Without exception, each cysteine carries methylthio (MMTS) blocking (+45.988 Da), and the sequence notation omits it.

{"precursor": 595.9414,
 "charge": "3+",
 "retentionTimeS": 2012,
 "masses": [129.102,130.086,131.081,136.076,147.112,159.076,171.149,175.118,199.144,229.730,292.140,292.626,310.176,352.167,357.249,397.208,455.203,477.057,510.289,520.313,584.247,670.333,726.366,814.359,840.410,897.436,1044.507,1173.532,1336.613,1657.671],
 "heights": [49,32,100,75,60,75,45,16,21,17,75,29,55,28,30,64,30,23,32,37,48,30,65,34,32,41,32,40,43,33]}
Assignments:
y1	147.112
y2	310.176
y3	397.208
y4	510.289
y6	726.366
y7	840.410
y8	897.436
y9	1044.507
y10	1173.532
y11	1336.613
y14^2+	814.359
b2	159.076
y1-H2O	129.102
y1-NH3	130.086
a2	131.081
int(PGH)	292.140
int(PGHY)	455.203
int(PGHYE)	584.247
imm Y	136.076
Candidates:
* ASPGHYEFGNSELSYK (99%)
Chemical formula: C80H112N20O27 | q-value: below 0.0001 | Protein's organism: Diaphorina citri

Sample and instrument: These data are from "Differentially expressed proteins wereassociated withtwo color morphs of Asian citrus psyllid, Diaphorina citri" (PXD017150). Species of origin: Diaphorina citri. Proteolytic enzyme: trypsin. Spectrometer: Q Exactive.